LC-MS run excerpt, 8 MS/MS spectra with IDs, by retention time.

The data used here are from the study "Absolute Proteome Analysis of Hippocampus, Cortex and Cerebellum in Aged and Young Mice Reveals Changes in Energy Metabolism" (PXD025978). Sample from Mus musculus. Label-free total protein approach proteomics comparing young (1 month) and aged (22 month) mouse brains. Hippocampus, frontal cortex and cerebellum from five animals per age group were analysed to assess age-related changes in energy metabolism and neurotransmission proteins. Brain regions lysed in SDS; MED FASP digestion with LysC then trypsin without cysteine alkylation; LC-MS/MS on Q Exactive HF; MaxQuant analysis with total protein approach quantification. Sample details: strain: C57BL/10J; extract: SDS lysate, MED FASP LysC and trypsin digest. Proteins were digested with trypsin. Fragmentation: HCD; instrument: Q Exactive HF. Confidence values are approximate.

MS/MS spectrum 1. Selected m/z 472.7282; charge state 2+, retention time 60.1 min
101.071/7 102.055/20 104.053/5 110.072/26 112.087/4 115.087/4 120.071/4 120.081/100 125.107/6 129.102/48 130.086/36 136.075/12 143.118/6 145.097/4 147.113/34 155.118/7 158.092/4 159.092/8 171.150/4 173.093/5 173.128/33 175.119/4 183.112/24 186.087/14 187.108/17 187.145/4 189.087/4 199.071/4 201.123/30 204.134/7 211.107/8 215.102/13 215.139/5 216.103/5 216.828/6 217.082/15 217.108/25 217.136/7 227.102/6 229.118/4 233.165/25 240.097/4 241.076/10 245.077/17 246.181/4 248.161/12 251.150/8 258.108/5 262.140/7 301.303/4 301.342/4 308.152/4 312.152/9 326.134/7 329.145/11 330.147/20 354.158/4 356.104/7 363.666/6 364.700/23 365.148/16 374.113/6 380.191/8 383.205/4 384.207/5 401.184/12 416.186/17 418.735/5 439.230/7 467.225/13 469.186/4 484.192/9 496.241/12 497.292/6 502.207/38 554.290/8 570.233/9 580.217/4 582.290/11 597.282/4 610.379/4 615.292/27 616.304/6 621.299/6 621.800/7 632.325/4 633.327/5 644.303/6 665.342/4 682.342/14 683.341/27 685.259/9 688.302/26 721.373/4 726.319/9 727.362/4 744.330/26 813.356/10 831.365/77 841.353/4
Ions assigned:
147.11  y(1)
262.14  y(2)
365.15  y(3)
502.21  y(4)
615.29  y(5)
308.15  y(5)^2
744.33  y(6)
831.37  y(7)
416.19  y(7)^2
201.12  b(2)
129.10  y(1)-18
130.09  y(1)-17
484.19  y(4)-18
597.28  y(5)-18
726.32  y(6)-18
363.67  y(6)-18^2
813.36  y(7)-18
183.11  b(2)-18
312.15  b(3)-18
173.13  a(2)
354.16  LHC internal
356.10  HCD internal
380.19  ELH internal
467.23  SELH internal
469.19  LHCD internal
102.06  E immonium
110.07  H immonium
Sequence: LSELHCDK, 99%
Explained intensity: 44% | Order not fixed by the main ion series: none

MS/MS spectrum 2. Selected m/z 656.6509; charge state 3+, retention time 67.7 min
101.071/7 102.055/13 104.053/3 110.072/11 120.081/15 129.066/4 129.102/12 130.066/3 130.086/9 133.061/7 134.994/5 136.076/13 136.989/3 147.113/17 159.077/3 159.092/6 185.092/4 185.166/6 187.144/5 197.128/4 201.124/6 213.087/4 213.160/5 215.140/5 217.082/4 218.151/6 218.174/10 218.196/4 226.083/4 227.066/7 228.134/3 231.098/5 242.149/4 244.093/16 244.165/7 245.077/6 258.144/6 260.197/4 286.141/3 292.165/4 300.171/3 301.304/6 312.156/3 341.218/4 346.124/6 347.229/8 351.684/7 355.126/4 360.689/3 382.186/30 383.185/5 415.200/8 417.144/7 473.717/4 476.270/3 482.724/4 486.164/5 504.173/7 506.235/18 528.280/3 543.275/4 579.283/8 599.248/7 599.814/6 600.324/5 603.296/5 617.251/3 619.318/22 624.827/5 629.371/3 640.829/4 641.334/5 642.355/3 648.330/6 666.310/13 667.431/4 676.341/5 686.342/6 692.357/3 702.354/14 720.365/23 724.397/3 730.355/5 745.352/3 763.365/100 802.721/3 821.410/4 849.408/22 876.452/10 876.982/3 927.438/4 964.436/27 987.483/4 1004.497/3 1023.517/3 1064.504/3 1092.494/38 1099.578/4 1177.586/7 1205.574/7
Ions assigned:
147.11  y(1)
260.20  y(2)
347.23  y(3)
476.27  y(4)
579.28  y(5)
666.31  y(6)
763.37  y(7)
382.19  y(7)^2
876.45  y(8)
1004.50  y(9)
506.24  b(4)
619.32  b(5)
720.37  b(6)
360.69  b(6)^2
849.41  b(7)
964.44  b(8)
482.72  b(8)^2
1092.49  b(9)
1205.57  b(10)
603.30  b(10)^2
129.10  y(1)-18
130.09  y(1)-17
745.35  y(7)-18
987.48  y(9)-17
702.35  b(6)-18
351.68  b(6)-18^2
473.72  b(8)-18^2
821.41  a(7)
1064.50  a(9)
1177.59  a(10)
185.09  PS internal
187.14  LT-28 internal
197.13  LT-18 internal
201.12  SL internal
213.09  TE-18 internal
215.14  LT internal
217.08  ES internal
227.07  ED-18 internal
231.10  TE internal
242.15  QL internal
244.09  DQ internal
245.08  ED internal
346.12  TED internal
417.14  PSCE internal
504.17  PSCES internal
101.07  Q immonium
102.06  E immonium
136.08  Y immonium
Sequence: RYADLTEDQLPSCESLK, 99%
Explained intensity: 68% | Order not fixed by the main ion series: R1-D4

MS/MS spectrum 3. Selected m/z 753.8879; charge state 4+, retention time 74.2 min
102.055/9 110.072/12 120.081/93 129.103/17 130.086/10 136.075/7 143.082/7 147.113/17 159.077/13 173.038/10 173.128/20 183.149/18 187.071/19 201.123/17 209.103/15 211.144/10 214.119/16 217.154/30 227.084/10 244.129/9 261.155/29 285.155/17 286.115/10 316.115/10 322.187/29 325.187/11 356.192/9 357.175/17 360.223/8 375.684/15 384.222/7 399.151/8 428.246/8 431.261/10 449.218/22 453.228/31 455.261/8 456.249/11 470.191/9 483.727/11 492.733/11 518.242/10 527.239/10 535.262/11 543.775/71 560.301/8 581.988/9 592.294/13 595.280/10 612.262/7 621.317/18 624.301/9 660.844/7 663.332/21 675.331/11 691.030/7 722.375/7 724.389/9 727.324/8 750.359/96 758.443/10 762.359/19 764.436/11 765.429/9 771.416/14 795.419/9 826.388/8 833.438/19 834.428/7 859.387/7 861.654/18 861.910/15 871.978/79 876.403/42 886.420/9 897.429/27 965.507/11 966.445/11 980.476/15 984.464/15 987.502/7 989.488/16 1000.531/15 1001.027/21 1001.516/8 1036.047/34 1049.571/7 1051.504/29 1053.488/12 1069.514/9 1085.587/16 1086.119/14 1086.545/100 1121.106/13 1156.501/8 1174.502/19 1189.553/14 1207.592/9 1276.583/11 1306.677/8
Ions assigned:
147.11  y(1)
758.44  y(6)
871.98  y(17)^2
1000.53  y(20)^2
1036.05  y(21)^2
691.03  y(21)^3
1085.59  y(22)^2
1121.11  y(23)^2
771.42  y(24)^3
187.07  b(2)
316.12  b(3)
129.10  y(1)-18
130.09  y(1)-17
399.15  b(4)-18
470.19  b(5)-18
612.26  b(7)-18
1069.51  b(25)-18^2
159.08  a(2)
102.06  E immonium
1001.03  y(20)^2 M+1
Sequence: DAETAAAAAAVAAADPRGASSSSGVVVQVREK, 90%
Explained intensity: 20% | Order not fixed by the main ion series: D1-A2, T4-A8, A13-D15, P16-V26, V27-E31
Likely interfering peptide: ADIGVAM[Oxidation]GIAGSDVSK, charge 2, m/z 753.88; its peaks: b(4) 357.18, b(5) 456.25, y(6) 592.29, y(7) 663.33, y(9) 833.44, y(10) 980.48, y(11) 1051.50, y(13) 1207.59

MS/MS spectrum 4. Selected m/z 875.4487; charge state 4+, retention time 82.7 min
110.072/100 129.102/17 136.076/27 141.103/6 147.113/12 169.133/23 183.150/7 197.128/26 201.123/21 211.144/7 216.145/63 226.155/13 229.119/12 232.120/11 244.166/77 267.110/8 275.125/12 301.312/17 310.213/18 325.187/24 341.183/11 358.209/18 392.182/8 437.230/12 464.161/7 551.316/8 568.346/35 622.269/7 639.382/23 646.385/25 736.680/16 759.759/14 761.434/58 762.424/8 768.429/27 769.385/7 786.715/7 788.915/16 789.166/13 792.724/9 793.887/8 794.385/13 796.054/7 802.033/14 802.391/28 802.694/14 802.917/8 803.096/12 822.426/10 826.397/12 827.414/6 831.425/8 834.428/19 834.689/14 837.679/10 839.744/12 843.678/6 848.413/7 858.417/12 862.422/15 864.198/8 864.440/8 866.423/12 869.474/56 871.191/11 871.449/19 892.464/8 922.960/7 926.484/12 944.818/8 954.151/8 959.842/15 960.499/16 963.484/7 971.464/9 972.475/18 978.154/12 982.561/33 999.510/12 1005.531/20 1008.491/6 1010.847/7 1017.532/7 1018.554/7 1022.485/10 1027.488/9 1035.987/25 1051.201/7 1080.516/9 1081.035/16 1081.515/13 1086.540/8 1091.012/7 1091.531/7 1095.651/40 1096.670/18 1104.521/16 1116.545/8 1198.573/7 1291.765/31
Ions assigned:
147.11  y(1)
244.17  y(2)
358.21  y(3)
568.35  y(5)
639.38  y(6)
768.43  y(7)
869.47  y(8)
982.56  y(9)
1095.65  y(10)
437.23  b(3)
834.43  b(13)^2
1080.52  b(17)^2
839.74  b(20)^3
129.10  y(1)-18
226.16  y(2)-18
341.18  y(3)-17
551.32  y(5)-17
871.19  precursor-17^4
325.19  PLN internal
110.07  H immonium
136.08  Y immonium
871.45  precursor-17^4 M+1
Sequence: IWHHTFYNELRVAPEEHPM[Oxidation]LLTEAPLNPK, 90%
Explained intensity: 37% | Order not fixed by the main ion series: I1-H3, H4-A13, P14-H17, P18-M19, P25-L26

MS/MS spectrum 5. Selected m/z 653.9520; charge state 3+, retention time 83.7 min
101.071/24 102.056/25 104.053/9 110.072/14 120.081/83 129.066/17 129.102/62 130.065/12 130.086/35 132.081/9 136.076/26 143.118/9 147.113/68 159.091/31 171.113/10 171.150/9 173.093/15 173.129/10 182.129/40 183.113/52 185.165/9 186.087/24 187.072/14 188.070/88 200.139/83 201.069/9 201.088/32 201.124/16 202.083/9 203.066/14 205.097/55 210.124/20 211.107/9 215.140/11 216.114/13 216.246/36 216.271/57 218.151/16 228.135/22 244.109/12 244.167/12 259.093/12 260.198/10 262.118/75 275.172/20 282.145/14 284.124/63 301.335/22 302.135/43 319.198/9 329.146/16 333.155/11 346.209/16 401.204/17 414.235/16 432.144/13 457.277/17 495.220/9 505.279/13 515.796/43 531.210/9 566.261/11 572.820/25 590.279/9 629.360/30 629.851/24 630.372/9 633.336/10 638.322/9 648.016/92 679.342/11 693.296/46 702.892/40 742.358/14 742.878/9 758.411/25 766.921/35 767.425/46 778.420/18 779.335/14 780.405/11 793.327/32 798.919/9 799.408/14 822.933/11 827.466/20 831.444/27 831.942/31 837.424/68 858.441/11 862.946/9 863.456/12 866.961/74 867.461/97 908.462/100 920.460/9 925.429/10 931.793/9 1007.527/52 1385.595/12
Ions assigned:
205.10  y(1)
262.12  y(2)
186.09  b(2)
333.16  b(3)
1385.60  b(12)
693.30  b(12)^2
793.33  b(14)^2
244.11  y(2)-18
101.07  Q immonium
102.06  E immonium
110.07  H immonium
120.08  F immonium
159.09  W immonium
Sequence: GQFESHLRDCPDPCIGW, 90%
Explained intensity: 17% | Order not fixed by the main ion series: G1-Q2, E4-D12, P13-C14

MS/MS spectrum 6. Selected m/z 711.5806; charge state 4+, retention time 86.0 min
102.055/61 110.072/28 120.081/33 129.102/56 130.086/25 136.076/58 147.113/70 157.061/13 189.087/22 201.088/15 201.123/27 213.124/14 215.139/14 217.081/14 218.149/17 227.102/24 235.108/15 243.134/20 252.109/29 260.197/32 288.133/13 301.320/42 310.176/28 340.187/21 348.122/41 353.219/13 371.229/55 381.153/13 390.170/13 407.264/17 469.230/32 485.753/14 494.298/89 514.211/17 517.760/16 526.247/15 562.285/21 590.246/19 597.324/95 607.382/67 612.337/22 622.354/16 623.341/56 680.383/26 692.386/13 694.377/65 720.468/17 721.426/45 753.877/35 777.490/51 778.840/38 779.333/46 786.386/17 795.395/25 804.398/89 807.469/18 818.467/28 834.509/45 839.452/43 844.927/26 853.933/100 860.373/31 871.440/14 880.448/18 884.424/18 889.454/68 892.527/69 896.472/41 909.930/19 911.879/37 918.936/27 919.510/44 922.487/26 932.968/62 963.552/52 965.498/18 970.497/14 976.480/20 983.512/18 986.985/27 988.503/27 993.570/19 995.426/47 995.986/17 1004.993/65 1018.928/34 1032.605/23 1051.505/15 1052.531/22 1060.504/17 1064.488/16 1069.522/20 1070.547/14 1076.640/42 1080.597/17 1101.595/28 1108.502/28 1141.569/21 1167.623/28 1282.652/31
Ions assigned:
147.11  y(1)
218.15  y(2)
623.34  y(5)
694.38  y(6)
807.47  y(7)
922.49  y(8)
252.11  b(2)
381.15  b(3)
778.84  b(13)^2
860.37  b(14)^2
911.88  b(15)^2
1018.93  b(17)^2
129.10  y(1)-18
130.09  y(1)-17
201.12  y(2)-17
102.06  E immonium
110.07  H immonium
136.08  Y immonium
Sequence: NHEQLEGNERYEGYCVDLAYEIAK, 90%
Explained intensity: 22% | Order not fixed by the main ion series: N1-H2, Q4-G13, Y20-I22

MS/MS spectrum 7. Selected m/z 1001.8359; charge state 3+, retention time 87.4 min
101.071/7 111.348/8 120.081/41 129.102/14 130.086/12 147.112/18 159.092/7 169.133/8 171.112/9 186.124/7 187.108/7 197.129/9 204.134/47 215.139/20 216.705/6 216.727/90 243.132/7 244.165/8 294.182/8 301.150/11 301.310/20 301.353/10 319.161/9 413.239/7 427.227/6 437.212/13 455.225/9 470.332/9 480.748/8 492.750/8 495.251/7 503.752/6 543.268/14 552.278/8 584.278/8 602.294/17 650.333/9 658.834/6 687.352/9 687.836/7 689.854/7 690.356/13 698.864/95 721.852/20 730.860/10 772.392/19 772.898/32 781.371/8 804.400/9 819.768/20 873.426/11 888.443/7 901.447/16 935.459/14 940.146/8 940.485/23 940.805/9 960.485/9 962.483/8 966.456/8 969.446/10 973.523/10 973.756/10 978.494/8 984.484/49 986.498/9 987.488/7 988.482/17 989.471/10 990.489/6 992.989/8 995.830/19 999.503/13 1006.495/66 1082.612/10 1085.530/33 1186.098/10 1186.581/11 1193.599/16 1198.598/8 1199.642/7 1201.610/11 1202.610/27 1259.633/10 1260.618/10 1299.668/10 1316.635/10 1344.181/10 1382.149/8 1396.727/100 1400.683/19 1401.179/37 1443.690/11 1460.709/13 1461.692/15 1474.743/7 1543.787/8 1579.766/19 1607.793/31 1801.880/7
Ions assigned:
147.11  y(1)
204.13  y(2)
319.16  y(3)
602.29  y(5)
984.48  y(8)
492.75  y(8)^2
1085.53  y(9)
543.27  y(9)^2
1299.67  y(11)
650.33  y(11)^2
1396.73  y(12)
698.86  y(12)^2
1543.79  y(13)
772.39  y(13)^2
1801.88  y(17)
901.45  y(17)^2
999.50  y(19)^2
243.13  b(2)
690.36  b(6)
935.46  b(9)
1006.50  b(10)
503.75  b(10)^2
552.28  b(11)^2
1202.61  b(12)
1259.63  b(13)
1316.64  b(14)
658.83  b(14)^2
687.35  b(15)^2
1460.71  b(16)
730.86  b(16)^2
1607.79  b(17)
804.40  b(17)^2
1201.61  b(24)^2
1400.68  b(27)^2
129.10  y(1)-18
130.09  y(1)-17
186.12  y(2)-18
187.11  y(2)-17
301.15  y(3)-18
584.28  y(5)-18
689.85  y(12)-18^2
990.49  y(19)-18^2
988.48  b(10)-18
989.47  b(10)-17
1443.69  b(16)-17
721.85  b(16)-18^2
215.14  a(2)
978.49  a(10)
995.83  precursor-18^3
169.13  PV-28 internal
197.13  PV internal
413.24  PTIT internal
455.23  PVGGGS internal
120.08  F immonium
159.09  W immonium
772.90  y(13)^2 M+1
1401.18  b(27)^2 M+1
Sequence: ELSFGRGSTAPVGGGSFPTITPREPWDGK, 99%
Explained intensity: 68% | Order not fixed by the main ion series: E1-L2, S3-R6, G7-T9, T19-I20, P22-E24, P25-W26

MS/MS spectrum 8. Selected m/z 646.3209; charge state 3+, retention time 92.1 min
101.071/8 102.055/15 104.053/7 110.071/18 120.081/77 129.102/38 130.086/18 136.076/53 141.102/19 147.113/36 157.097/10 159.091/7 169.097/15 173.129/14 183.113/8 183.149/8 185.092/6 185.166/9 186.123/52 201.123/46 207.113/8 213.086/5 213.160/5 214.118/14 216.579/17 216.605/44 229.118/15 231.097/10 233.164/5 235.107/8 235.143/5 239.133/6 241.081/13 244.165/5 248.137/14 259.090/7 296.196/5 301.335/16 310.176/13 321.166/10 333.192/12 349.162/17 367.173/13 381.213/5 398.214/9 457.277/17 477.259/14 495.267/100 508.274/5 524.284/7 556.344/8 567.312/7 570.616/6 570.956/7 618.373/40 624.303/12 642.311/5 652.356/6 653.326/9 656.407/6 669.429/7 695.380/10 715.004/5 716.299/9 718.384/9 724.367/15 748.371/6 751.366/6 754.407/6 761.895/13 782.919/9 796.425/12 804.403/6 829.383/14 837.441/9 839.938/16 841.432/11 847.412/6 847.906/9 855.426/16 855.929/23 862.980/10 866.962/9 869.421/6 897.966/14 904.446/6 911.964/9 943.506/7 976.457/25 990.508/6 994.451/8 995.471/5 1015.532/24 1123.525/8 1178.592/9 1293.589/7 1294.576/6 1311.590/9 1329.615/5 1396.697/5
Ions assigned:
147.11  y(1)
398.21  y(4)
495.27  y(5)
248.14  y(5)^2
695.38  y(7)
796.43  y(8)
943.51  y(9)
839.94  y(15)^2
904.45  y(16)^2
259.09  b(2)
994.45  b(8)
1329.62  b(11)
129.10  y(1)-18
130.09  y(1)-17
241.08  b(2)-18
716.30  b(6)-18
829.38  b(7)-18
976.46  b(8)-18
1123.53  b(9)-18
1311.59  b(11)-18
102.06  a(1)
231.10  a(2)
349.16  PGGH internal
110.07  H immonium
120.08  F immonium
Sequence: EEDGFRLFFTSIPGGHK, 99%
Explained intensity: 36% | Order not fixed by the main ion series: D3-F8, G14-H16